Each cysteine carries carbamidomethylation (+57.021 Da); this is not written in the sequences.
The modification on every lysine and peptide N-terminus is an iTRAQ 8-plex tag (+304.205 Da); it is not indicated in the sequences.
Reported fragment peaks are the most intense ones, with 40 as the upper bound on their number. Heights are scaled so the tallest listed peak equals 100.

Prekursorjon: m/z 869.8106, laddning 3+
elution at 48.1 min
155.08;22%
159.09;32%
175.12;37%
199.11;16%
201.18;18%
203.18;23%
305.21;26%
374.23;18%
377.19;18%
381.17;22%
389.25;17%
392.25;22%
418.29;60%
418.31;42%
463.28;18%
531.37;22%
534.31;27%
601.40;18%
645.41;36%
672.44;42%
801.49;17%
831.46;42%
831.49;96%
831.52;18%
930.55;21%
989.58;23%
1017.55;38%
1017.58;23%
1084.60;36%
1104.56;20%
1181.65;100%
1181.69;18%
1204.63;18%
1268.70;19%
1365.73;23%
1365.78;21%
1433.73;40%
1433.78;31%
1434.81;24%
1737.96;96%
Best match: ILNADWPAGPSPGPEEALVTLR - 99%
Modifications: only the fixed ones | Calculated mass: 2606.4011 Da | Matched intensity: 47% | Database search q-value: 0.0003 | Protein: Neurobeachin like 2 (MARCHF6, A0ABI8AKP3) | Position in protein: 312-333 | Measured neutral mass: 2606.410 Da | Order not fixed by the main ion series: L2-D5, P7-G9, G13-E15, L18-V19, T20-L21
Fragment assignments: internal-GP 155.08 | immonium W 159.09 | y1 175.12 | whole tag 305.21 | y3 389.25 | b1 418.29 | y5 601.40 | y6 672.44 | y7 801.49 | b5 831.49 | a6 989.58 | b6 1017.58 | y10 1084.60 | y11 1181.65 | y12 1268.70 | y13 1365.73

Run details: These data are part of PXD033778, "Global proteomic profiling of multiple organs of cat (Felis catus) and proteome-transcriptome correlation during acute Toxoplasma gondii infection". The sample was obtained from Felis catus. The sample: time: 7 days post-infection. Enzyme used for proteolysis: trypsin. These spectra were measured on TripleTOF 5600.